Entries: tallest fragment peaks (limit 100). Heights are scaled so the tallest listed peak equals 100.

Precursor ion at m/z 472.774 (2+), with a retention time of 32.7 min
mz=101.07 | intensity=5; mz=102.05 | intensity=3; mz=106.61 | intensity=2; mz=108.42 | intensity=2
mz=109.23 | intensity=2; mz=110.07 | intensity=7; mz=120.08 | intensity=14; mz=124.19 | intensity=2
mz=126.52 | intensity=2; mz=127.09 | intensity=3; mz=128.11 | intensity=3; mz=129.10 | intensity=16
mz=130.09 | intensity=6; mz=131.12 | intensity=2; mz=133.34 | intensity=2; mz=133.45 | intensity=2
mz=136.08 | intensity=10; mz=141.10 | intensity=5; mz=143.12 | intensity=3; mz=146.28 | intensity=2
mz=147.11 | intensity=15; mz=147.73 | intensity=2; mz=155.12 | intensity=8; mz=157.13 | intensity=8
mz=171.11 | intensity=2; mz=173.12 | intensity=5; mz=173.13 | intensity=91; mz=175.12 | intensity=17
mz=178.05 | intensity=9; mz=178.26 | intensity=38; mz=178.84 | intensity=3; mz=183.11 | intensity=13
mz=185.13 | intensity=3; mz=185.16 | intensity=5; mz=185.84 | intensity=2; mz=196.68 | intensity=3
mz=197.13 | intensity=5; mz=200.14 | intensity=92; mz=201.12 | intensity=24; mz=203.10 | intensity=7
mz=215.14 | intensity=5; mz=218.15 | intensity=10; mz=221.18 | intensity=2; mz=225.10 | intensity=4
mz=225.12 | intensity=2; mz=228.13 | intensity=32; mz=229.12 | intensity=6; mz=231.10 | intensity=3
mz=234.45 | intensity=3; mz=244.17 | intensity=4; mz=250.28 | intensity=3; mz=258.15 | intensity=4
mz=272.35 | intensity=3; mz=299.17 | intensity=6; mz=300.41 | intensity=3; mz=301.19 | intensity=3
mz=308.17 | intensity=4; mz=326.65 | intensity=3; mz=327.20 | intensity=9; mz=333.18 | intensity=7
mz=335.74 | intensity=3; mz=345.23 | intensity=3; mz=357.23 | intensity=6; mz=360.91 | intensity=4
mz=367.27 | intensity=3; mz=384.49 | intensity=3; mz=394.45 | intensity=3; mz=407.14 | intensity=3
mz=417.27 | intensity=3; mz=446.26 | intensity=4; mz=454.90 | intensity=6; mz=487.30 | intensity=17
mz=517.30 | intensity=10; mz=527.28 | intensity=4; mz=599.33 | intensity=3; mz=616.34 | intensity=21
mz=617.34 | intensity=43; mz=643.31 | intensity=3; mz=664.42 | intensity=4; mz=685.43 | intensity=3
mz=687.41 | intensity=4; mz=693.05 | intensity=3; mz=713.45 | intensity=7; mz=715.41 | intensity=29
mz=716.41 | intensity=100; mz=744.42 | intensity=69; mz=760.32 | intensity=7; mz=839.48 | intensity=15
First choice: TVGAVALDAK, 0.99
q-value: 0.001
Protein: Isoaspartyl peptidase/L-asparaginase (ASRGL1, A0A096NDC5)
Specificity: one end was not made by the enzyme
Marked peaks: 129.10 = y1-H2O+; 130.09 = y1-NH3+; 147.11 = y1+; 173.13 = a2+; 183.11 = b2-H2O+; 200.14 = y2-H2O+; 201.12 = b2+; 218.15 = y2+; 228.13 = VGA internal; 258.15 = b3+; 299.17 = GAVA internal; 327.20 = VGAV internal; 333.18 = y3+; 446.26 = y4+; 517.30 = y5+; 687.41 = y7+; 744.42 = y8+

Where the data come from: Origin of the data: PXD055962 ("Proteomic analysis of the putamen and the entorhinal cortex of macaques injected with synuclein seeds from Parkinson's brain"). The peptides come from proteins digested with trypsin. Note that the data were acquired on Orbitrap Fusion Lumos with HCD fragmentation.